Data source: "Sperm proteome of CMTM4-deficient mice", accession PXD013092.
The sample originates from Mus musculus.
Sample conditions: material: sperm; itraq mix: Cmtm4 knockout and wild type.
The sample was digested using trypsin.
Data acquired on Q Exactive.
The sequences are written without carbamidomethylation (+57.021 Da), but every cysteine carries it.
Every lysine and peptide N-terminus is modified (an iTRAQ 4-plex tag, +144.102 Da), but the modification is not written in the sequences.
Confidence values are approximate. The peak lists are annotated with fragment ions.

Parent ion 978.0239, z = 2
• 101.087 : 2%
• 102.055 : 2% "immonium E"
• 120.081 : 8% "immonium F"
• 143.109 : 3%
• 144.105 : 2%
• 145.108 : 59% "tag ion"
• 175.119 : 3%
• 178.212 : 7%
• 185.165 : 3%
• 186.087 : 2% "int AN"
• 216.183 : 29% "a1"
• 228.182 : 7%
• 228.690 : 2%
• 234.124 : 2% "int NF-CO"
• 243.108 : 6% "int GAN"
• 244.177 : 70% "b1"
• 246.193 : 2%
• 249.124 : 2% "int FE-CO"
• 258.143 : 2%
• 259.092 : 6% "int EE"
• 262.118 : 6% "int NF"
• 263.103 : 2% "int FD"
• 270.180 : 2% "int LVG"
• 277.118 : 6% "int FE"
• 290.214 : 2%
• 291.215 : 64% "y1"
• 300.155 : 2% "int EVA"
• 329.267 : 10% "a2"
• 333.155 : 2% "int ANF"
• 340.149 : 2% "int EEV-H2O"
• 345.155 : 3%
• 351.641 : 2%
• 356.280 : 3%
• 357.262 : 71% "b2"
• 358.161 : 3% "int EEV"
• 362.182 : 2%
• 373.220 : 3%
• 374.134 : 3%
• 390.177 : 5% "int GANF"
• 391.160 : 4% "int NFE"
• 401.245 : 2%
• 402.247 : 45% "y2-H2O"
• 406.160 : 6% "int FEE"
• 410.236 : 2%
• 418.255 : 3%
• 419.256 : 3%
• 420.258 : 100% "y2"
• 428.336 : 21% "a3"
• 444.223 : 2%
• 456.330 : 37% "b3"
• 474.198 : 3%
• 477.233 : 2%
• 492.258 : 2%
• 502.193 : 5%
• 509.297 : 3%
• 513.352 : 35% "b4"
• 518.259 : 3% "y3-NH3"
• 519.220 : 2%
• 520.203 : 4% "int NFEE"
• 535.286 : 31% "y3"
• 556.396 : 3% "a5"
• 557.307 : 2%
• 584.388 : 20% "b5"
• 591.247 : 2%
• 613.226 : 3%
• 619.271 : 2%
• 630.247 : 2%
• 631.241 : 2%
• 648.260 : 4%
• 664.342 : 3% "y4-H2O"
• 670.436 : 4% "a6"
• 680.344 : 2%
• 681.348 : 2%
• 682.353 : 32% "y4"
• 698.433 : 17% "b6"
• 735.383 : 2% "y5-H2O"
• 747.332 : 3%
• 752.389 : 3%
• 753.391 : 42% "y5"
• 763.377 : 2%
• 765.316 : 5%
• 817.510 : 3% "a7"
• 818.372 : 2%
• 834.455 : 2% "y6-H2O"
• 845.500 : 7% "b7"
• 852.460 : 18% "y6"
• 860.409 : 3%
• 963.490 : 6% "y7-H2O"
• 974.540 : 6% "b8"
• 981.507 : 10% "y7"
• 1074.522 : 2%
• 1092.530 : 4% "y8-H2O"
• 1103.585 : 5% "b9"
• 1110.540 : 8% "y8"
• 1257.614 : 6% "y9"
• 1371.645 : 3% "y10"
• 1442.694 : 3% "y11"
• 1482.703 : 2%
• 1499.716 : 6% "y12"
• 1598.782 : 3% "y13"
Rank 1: VLVGANFEEVAFDEK (confidence 0.99)
Calculated monoisotopic mass: 1954.0291 Da | Backbone bonds with an ion: 14 of 14 | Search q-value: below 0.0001 | Protein match: Protein disulfide-isomerase (P4hb, P09103) | Protein positions: 373-387 | Stretches of unproven order: none